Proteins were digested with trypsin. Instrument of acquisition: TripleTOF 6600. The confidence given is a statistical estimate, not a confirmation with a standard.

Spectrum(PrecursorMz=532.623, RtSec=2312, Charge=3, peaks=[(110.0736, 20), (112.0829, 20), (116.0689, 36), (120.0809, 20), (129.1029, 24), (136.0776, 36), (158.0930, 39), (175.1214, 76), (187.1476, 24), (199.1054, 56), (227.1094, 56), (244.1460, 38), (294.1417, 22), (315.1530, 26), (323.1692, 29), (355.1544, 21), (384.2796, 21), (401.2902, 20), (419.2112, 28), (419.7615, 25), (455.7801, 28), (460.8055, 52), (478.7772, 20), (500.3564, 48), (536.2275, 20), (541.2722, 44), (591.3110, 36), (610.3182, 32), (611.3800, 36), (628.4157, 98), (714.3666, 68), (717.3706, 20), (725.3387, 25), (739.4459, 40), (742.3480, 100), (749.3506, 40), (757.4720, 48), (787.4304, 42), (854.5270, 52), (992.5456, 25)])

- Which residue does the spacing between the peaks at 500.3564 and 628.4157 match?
  The peaks are 128.0593 apart, matching glutamine (Q) with residue mass 128.0586.

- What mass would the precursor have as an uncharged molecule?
  Mass (neutral) 1594.847 Da, computed as (m/z − 1.00728) × 3.

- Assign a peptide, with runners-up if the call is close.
  SRAPESNPEQVILR, 0.99

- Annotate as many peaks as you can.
  y1 at 175.1214, y3 at 401.2902, y4 at 500.3564, y5 at 628.4157, b3^2 at 158.0930, b5 at 541.2722, b7 at 742.3480, y5-NH3 at 611.3800, y6-H2O at 739.4459

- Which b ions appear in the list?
  b3, b5 and b7.

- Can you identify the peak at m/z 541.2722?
  Identity of m/z 541.2722: b5 - the first 5 residues (SRAPE), charge 1+.

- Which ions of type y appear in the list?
  y1, y3, y4 and y5.

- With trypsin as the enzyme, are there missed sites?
  It contains 1, located after R2.